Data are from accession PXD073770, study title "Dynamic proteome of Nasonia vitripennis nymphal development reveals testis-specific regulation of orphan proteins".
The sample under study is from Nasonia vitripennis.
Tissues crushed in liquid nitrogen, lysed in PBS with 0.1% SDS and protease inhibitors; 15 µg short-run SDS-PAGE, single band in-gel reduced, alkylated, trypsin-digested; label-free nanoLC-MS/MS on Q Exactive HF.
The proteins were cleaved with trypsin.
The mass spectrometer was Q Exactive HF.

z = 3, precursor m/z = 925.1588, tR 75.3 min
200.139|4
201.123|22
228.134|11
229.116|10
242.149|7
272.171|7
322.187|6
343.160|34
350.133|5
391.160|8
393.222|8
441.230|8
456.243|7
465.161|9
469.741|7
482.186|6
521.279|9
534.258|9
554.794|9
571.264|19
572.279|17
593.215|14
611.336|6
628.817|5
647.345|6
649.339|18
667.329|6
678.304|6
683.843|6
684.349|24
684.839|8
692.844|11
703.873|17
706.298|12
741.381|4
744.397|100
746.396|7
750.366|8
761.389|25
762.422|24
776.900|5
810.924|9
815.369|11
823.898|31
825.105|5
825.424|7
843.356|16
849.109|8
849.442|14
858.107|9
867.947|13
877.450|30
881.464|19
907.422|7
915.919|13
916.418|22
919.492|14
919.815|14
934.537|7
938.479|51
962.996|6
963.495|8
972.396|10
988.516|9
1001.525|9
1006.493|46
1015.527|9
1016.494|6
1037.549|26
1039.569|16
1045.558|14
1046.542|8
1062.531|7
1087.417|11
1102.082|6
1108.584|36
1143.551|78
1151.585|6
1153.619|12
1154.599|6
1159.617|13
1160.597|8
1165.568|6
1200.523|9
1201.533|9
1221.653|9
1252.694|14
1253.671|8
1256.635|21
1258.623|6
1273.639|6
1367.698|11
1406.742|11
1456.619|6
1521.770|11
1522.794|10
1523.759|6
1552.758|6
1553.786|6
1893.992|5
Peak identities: 534.258 [y6]; 647.345 [y7]; 744.397 [y8]; 881.464 [y9]; 441.230 [y9(2+)]; 938.479 [y10]; 469.741 [y10(2+)]; 1037.549 [y11]; 1108.584 [y12]; 554.794 [y12(2+)]; 1221.653 [y13]; 611.336 [y13(2+)]; 1406.742 [y16]; 703.873 [y16(2+)]; 1521.770 [y17]; 761.389 [y17(2+)]; 810.924 [y18(2+)]; 867.947 [y19(2+)]; 1045.558 [y22(2+)]; 1102.082 [y23(2+)]; 1159.617 [y24(2+)]; 229.116 [b2]; 343.160 [b3]; 456.243 [b4]; 571.264 [b5]; 684.349 [b6]; 1039.569 [b9]; 1153.619 [b10]; 1252.694 [b11]; 1367.698 [b12]; 741.381 [b14(2+)]; 776.900 [b15(2+)]; 1015.527 [b20(2+)]; 667.329 [b6-NH3]; 201.123 [a2]; 919.492 [precursor-NH3(3+)]; 200.139 [internal LN-CO]; 228.134 [internal LN]; 242.149 [internal GAI]
Shortlist:
#1 DLNLDINKLNVN[Deamidated]GGAIAVGHPLGASGSR (confidence 99%)
Elemental formula: C118H197N37O40
Calculated monoisotopic mass: 2772.4519 Da
Precursor error: +1.0 ppm
Bonds covered: 18 of 27
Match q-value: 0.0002
From protein: Uncharacterized protein (100115937, A0A7M7GG25)
Organism: Nasonia vitripennis
Measured neutral mass: 2772.455 Da
Stretches of unproven order: D1-L2, N7-L9, G23-R28